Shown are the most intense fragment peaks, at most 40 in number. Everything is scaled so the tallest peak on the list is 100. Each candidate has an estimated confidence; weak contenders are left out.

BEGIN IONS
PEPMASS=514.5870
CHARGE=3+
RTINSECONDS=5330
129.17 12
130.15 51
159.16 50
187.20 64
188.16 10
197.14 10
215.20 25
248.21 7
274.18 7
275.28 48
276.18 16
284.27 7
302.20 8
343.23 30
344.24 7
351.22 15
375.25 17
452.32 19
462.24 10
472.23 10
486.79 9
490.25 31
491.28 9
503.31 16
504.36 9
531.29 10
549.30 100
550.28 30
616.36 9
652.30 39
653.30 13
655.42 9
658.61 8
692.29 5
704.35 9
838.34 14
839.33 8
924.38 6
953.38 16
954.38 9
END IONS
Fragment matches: 351.22 [y3], 452.32 [y4], 549.30 [y5], 275.28 [y5 2+], 652.30 [y6], 838.34 [y7], 953.38 [y8], 215.20 [b2], 343.23 [b3], 490.25 [b4], 704.35 [b6], 129.17 [y1-H2O], 531.29 [y5-H2O], 655.42 [y11-H2O 2+], 197.14 [b2-H2O], 472.23 [b4-H2O], 187.20 [a2], 462.24 [a4], 159.16 [imm(W)], 491.28 [b4 isotope], 550.28 [y5 isotope], 653.30 [y6 isotope], 839.33 [y7 isotope], 954.38 [y8 isotope]
Possible peptides: {"TIQFVDWCPTGFK": 0.99}
Theoretical neutral mass: 1540.7384 Da | Mass error: +0.5 ppm | Bonds covered: 9 of 12 | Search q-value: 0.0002

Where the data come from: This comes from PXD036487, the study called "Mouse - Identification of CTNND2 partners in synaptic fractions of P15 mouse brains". The material is from Mus musculus. Recorded for this sample: strain: Swiss; material: brain synaptic membrane fraction; time: postnatal day 15. The protease used was trypsin. Which instrument and fragmentation? Orbitrap Fusion and HCD. Fragment masses are of low resolution, good to about 0.5 m/z.